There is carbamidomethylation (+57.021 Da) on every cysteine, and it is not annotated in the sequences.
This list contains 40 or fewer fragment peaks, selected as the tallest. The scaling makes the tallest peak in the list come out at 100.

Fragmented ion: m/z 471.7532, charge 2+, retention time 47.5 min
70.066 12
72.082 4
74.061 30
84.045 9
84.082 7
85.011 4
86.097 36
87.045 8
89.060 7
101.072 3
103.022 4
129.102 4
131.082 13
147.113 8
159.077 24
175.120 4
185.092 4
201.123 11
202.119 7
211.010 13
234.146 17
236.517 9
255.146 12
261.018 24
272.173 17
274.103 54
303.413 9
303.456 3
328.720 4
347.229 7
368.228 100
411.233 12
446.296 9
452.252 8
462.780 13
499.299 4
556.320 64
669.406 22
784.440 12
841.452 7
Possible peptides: {"TGDIGNLPR": "99%"}
Modified residues: none | Molecular formula: C39H67N13O14 | Error: -1.3 ppm | Backbone bonds with an ion: 7 of 8 | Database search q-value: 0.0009 | Neutral mass: 941.492 Da
What each peak is: 70.066: imm P, 74.061: a1, 86.097: imm L/I, 131.082: a2, 159.077: b2, 175.120: y1, 255.146: y2-NH3, 272.173: y2, 274.103: b3, 368.228: y3-NH3, 499.299: y4, 556.320: y5, 669.406: y6, 784.440: y7, 841.452: y8

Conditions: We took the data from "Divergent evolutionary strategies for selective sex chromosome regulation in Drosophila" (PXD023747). Source species: Drosophila virilis. Recorded for this sample: treatment: FLAG-only control pull-down; extract: anti-FLAG affinity purification, on-bead tryptic digest. The protein sample was treated with trypsin for digestion. Spectra from Q Exactive HF, fragmentation method HCD.